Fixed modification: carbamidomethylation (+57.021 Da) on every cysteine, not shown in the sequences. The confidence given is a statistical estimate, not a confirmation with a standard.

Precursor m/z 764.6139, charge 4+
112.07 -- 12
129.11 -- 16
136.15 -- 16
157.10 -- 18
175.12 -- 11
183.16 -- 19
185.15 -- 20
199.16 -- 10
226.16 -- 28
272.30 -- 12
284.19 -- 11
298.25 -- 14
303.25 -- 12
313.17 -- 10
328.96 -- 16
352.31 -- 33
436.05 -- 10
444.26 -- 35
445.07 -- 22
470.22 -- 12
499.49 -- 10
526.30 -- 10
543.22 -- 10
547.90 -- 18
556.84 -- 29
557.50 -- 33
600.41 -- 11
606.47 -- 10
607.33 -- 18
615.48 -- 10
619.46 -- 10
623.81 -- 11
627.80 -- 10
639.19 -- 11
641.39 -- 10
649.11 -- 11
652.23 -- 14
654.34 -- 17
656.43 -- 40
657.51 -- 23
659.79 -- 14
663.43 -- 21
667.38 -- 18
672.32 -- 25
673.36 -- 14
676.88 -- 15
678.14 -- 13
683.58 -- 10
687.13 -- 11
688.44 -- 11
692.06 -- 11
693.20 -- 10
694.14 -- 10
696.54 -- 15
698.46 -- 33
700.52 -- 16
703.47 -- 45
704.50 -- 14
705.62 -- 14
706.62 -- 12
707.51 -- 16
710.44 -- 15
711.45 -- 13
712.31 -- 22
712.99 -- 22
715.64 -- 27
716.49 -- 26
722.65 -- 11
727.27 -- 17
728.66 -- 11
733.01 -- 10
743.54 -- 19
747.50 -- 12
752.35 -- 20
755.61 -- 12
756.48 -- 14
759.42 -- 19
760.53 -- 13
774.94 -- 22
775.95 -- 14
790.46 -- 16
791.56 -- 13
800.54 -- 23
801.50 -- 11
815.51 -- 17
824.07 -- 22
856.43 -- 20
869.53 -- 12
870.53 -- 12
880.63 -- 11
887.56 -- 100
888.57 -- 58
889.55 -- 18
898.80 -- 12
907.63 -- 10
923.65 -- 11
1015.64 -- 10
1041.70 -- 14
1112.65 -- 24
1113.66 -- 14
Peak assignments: y1 175.12 | y2 303.25 | y5 656.43 | y6 743.54 | y7 800.54 | y8 887.56 | y8²⁺ 444.26 | y9 1015.64 | y10 1112.65 | b7 672.32 | b12²⁺ 667.38 | y8-H2O 869.53 | y8-NH3 870.53 | b6-H2O 526.30 | b7-H2O 654.34 | b15-H3PO4²⁺ 774.94 | b18-H3PO4²⁺ or b9-H2O 923.65 | b7 isotope 673.36 | y7 isotope 801.50 | y8 isotope 888.57 | y10 isotope 1113.66
Call: SGSPSQQRLS[+79.9663]PQGQQPLSPQSGSPQQQR
ID confidence: 0.35
Not ruled out: SGS[+79.9663]PSQQRLSPQGQQPLSPQSGSPQQQR - 0.30; SGSPS[+79.9663]QQRLSPQGQQPLSPQSGSPQQQR - 0.15; S[+79.9663]GSPSQQRLSPQGQQPLSPQSGSPQQQR - 0.10
Too few site-determining ions to place the modification firmly.
Protein: Synapsin-3 (SYN3, O14994)
Position in protein: 453-480
Taxon: Homo sapiens

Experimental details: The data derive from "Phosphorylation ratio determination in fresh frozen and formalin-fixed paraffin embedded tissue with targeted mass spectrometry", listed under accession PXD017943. Species sampled: Homo sapiens. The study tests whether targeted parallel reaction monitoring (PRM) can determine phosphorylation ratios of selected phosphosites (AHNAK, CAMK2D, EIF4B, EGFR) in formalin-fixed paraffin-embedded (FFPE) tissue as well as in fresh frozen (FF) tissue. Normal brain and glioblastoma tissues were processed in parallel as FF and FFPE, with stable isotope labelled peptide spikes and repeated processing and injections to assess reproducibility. Sample details: material: fresh frozen brain tissue; clinical group: normal brain. Acquisition instrument: Orbitrap Fusion Lumos. Fragment tolerance: 0.5 m/z.